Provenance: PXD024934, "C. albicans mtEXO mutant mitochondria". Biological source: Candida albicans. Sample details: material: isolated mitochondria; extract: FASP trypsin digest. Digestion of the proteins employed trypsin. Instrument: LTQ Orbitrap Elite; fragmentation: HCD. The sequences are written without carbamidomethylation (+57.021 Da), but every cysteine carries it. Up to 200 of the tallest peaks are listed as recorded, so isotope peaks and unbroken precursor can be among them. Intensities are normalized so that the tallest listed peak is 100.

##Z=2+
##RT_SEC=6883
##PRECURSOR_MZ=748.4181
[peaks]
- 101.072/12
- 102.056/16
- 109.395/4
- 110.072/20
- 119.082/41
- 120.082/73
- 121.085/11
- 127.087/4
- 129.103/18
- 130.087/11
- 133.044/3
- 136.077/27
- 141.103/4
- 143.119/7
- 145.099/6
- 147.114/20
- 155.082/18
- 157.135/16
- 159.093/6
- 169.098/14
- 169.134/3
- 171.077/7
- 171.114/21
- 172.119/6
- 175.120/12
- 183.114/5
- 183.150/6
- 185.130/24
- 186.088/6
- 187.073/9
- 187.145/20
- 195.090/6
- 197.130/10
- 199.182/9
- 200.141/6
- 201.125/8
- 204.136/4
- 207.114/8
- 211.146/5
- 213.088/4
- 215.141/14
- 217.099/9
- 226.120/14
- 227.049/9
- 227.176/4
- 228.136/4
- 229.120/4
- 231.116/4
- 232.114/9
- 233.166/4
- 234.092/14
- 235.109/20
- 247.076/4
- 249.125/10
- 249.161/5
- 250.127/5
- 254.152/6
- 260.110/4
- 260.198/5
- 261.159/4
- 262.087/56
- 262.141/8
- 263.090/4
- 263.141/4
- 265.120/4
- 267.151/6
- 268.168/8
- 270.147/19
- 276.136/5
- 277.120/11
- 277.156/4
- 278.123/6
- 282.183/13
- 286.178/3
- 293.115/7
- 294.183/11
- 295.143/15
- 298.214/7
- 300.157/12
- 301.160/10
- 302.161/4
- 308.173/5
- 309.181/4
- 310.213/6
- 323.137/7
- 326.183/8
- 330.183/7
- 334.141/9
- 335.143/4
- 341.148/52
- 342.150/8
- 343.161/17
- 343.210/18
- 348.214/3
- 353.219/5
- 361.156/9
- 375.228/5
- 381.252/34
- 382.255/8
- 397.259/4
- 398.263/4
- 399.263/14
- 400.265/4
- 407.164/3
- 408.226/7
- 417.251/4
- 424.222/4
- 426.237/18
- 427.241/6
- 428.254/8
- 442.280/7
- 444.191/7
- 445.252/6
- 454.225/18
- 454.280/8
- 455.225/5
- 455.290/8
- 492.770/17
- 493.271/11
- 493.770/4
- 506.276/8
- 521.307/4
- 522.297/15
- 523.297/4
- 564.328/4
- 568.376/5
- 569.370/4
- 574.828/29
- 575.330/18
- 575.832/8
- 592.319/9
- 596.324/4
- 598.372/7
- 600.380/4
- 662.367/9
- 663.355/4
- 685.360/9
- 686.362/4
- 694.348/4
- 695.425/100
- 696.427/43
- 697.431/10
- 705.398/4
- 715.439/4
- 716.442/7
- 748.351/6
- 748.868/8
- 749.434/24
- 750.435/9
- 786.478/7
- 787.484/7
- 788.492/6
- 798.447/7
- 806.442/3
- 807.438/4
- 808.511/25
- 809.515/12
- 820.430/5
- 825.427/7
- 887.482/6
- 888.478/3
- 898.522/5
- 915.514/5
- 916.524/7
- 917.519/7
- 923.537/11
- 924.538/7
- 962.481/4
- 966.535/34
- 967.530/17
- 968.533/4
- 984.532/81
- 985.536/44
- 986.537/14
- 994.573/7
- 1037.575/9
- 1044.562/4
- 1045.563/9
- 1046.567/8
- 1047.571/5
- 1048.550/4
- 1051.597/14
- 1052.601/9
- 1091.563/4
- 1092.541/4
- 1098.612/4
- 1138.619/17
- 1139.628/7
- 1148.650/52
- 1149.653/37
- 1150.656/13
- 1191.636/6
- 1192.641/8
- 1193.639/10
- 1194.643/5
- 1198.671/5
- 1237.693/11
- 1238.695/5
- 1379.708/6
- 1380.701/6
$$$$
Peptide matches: {"FSIPGADLPGVVPAR": "almost certain, 99%"}
Formula: C69H110N18O19
Error: +1.5 ppm
Protein match: NADPH-adrenodoxin reductase (ARH2, A0A1D8PH88)
Position in protein: 131-145
Residues the ladder does not order: F1-S2, G10-V11, P13-A14
Identified fragments: imm. F = 120.082, imm. F 13C = 121.085, y1 = 175.120, a2 = 207.114, b2-H2O = 217.099, int(PGA) = 226.120, b2 = 235.109, int(PGV) = 254.152, int(IPG) = 268.168, int(ADL) = 300.157, y3-NH3 = 326.183, b3-H2O = 330.183, int(PGAD) = 341.148, int(PGAD) 13C = 342.150, y3 = 343.210, y7++ = 348.214, int(PGVV) = 353.219, a4 = 417.251, y4 = 442.280, b4 = 445.252, y12++ = 574.828, y12++ 13C = 575.330, y12++ 13C2 = 575.832, y6 = 598.372, y7 = 695.425, y7 13C = 696.427, y7 13C2 = 697.431, y8 = 808.511, y8 13C = 809.515, y9 = 923.537, y9 13C = 924.538, y10 = 994.573, y11 = 1051.597, y11 13C = 1052.601, y12 = 1148.650, y12 13C = 1149.653, y12 13C2 = 1150.656
Apparently also in the isolation window: AILTIPPNLAYGPR, charge 2, m/z 748.44; its peaks: b2 = 185.130, b3 = 298.214, b4 = 399.263, y8 = 887.482, y9 = 984.532, y11 = 1198.671